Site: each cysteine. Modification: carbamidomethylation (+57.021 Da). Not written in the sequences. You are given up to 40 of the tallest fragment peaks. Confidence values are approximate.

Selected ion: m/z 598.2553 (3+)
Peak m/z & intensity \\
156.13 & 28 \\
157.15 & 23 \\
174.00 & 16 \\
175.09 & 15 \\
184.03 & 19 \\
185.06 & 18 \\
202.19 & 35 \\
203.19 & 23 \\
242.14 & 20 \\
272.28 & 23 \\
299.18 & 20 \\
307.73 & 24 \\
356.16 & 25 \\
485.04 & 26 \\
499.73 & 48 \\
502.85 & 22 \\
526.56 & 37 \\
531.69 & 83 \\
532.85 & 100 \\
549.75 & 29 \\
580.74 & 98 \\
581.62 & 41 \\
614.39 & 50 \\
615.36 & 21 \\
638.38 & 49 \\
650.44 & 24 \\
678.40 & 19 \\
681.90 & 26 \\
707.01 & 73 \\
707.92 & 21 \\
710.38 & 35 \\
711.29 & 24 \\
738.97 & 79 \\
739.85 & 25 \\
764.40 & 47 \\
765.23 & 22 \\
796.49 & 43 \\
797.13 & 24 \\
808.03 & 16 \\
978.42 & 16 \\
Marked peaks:
272.28 y2+
614.39 y5+
531.69 y9++
638.38 y11++
681.90 y12++
710.38 y13++
738.97 y14++
796.49 y15++
202.19 b3+
532.85 b12++
184.03 b3-H2O+
299.18 b4-H2O+
356.16 b5-H2O+
174.00 a3+
615.36 y5+ 13C
Proposed peptides:
  GGSN[Deamidated]GGSNVGM[Oxidation]EDGERPR (almost certain)
Modifications: deamidation on N4 and oxidation on M11 | Formula: C67H109N25O31S | Cleavages seen: 9 of 17 | From protein: Protein PRRC2A (PRRC2A, P48634) | Protein's organism: Homo sapiens | Observed mass: 1791.744 Da | Residues whose order the peaks leave open: G1-S3, N8-V9, G10-E12, G14-R16, P17-R18

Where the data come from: Source organism: Homo sapiens. Proteins were proteolysed with trypsin. MS instrument: Orbitrap Fusion Lumos. Expect fragment mass errors of up to 0.5 m/z.